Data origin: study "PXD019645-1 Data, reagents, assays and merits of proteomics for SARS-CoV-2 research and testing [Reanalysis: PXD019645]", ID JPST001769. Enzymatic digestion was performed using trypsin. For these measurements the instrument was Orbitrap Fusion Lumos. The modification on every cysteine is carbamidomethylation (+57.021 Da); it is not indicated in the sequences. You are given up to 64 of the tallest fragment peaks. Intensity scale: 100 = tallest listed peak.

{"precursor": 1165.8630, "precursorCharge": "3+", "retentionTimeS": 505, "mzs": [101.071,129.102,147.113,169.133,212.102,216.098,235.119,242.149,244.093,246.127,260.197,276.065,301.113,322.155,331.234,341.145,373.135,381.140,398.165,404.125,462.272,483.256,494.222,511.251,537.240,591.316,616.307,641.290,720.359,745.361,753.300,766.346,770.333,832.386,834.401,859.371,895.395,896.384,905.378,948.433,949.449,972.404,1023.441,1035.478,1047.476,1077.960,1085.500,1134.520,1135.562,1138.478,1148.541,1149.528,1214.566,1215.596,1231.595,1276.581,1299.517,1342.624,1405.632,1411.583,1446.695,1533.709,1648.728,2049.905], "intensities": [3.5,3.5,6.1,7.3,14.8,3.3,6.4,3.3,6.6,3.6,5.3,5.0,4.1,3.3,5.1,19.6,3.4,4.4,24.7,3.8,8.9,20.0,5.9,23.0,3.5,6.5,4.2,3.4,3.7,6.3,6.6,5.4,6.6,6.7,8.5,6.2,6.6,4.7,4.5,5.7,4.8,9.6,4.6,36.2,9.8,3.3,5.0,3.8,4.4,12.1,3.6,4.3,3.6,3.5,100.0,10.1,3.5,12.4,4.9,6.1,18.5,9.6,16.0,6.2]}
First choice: PNEGIPHSSQTQEQDCLQSQPVSNNEEMAIK
Match probability: 0.99
Modifications: only the fixed ones | Monoisotopic mass: 3494.5678 Da | Intensity explained: 78% | Bonds covered: 22 of 30 | Precursor neutral mass: 3494.567 Da | Residues the ladder does not order: P1-N2, P6-H7, S9-Q10, Q14-D15, C16-Q18, S19-Q20, P21-V22
Interpreted peaks:
101.071 → immonium Q
129.102 → y1-H2O+
147.113 → y1+
212.102 → b2+
216.098 → internal SQ
235.119 → internal PH
242.149 → internal LQ
244.093 → internal NE
260.197 → y2+
276.065 → internal DC
301.113 → internal NEG
331.234 → y3+
341.145 → b3+
373.135 → internal EQD
381.140 → b4-NH3+
398.165 → b4+
404.125 → internal QDC
462.272 → y4+
483.256 → a5+
494.222 → b5-NH3+
511.251 → b5+
537.240 → internal PHSSQ
591.316 → y5+
616.307 → y11++
641.290 → internal PVSNNE
720.359 → y6+
745.361 → b7+
832.386 → b8+
834.401 → y7+
948.433 → y8+
1035.478 → y9+
1047.476 → b10+
1148.541 → b11+
1214.566 → y11-NH3+
1231.595 → y11+
1276.581 → b12+
1342.624 → y12-NH3+
1405.632 → b13+
1446.695 → y13+
1648.728 → b15+
2049.905 → b18+